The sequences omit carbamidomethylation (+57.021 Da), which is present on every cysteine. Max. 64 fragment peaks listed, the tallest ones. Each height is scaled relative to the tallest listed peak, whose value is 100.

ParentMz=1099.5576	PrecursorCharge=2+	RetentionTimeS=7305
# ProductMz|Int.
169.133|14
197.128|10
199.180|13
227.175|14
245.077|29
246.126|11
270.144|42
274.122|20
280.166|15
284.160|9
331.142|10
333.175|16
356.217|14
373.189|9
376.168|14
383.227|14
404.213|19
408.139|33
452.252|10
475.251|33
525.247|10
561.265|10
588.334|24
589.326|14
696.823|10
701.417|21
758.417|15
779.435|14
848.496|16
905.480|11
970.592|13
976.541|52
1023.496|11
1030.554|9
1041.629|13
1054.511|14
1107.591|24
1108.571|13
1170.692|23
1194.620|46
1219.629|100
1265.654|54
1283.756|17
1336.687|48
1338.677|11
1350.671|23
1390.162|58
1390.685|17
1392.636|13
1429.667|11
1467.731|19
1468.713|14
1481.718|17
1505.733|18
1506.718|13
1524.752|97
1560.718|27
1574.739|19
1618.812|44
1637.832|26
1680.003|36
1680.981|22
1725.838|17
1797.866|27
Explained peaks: 333.18: y(3) +GEK, 404.21: y(4) +A, 475.25: y(5) +A, 588.33: y(6) +L, 701.42: y(7) +L, 848.50: y(8) +F, 976.54: y(10) +GA, 1107.59: y(11) +M, 1194.62: y(12) +S, 1265.65: y(13) +A, 1336.69: y(14) +A, 1467.73: y(15) +M, 1524.75: y(16) +G, 1637.83: y(17) +I, 1797.87: y(18) +C, 561.27: b(5), 270.14: b(3)-18, 383.23: b(4)-18, 199.18: internal-LL-28, 227.18: internal-LL, 246.13: internal-IC-28, 274.12: internal-IC, 331.14: internal-CIG, 373.19: internal-IGMA
Top hit: VSTICIGMAASMGAFLLAAGEK (high)
Modified residues: only the fixed ones | Explained intensity: 46% | Bond coverage: 15 of 21 | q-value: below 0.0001 | Species: Bacillus atrophaeus | Measured neutral mass: 2197.101 Da | Order not shown by the fragments: V1-I4, G13-A14, G20-K22

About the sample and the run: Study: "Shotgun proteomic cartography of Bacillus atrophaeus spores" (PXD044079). Sample origin: Bacillus atrophaeus ATCC 9372. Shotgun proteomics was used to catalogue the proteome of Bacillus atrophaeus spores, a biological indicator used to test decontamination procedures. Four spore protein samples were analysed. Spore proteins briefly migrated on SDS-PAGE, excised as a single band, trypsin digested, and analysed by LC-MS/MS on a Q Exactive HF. The sample: strain: ATCC 9372; material: spores; extract: SDS-PAGE single band, trypsin digest. The digesting enzyme was trypsin. Spectra from Q Exactive HF.